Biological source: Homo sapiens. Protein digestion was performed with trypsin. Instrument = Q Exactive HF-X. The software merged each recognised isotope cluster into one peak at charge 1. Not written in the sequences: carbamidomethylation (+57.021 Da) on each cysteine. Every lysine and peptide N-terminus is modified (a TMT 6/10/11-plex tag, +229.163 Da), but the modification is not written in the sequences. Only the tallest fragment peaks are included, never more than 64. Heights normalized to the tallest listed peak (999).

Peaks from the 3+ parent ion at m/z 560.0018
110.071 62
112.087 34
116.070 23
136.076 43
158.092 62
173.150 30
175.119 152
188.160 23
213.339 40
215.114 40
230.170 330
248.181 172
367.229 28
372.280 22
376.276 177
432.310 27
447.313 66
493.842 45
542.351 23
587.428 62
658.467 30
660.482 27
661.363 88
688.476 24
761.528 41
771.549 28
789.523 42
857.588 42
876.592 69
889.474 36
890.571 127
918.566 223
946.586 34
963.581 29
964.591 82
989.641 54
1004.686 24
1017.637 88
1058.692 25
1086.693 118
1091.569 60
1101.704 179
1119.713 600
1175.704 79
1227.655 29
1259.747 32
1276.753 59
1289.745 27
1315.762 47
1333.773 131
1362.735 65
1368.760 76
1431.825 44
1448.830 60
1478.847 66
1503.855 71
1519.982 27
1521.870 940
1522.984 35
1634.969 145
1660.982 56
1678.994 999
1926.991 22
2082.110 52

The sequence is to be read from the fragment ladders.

The 3+ precursor at m/z 560.0018 corresponds to a neutral mass of 1676.984 Da.

The y ions, taken from the C-terminus, build up from water plus a proton (19.018):
y1 175.119: +156.101 = R
y 661.363: +486.244 = residues not identified by this step
y 889.474: +228.111 = a gap that could be D + L/I, or E + V, or M + P
y 1091.569: +202.095 = a gap that could be A + M, or T + T
Between the last y ion and the whole peptide (MH+): 586.42 = K(+229.16) with the terminal +229.16

b ions, from the N-terminus, starting at a proton (1.007):
b1 587.428: +586.421 = K(+229.16) with the terminal +229.16
b2 688.476: +101.048 = T
b3 789.523: +101.047 = T
b4 918.566: +129.043 = E
b5 1017.637: +99.071 = V
b7 1175.704: +158.067 = a gap that could be A + S, or G + T
b8 1276.753: +101.049 = T
b9 1333.773: +57.020 = G
How far from the last b ion to MH+ minus water? 326.21 = residues not identified by this step

b 1333.773 plus y 175.119 differs from the neutral mass plus two protons by 170.11 = a gap that could be A + V, or G + L/I

Partial sequence: KTTEV(158.067 Da)TG(170.11 Da)R.

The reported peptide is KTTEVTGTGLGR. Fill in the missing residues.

- TG: calculated 158.069, observed 158.067
- LG: calculated 170.106, observed 170.11
Calculated mass 1676.983 Da; observed 1676.984 Da.

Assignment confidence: 0.99
Fragment assignments: {"112.09": "imm(R-17)", "158.09": "y1-17", "175.12": "y1", "215.11": "y2-17", "230.17": "whole tag", "587.43": "b1", "660.48": "a2", "661.36": "y7", "688.48": "b2", "761.53": "a3", "789.52": "b3", "889.47": "y9", "890.57": "a4", "918.57": "b4", "989.64": "a5", "1017.64": "b5", "1091.57": "y11", "1175.70": "b7", "1276.75": "b8", "1315.76": "b9-18", "1333.77": "b9"}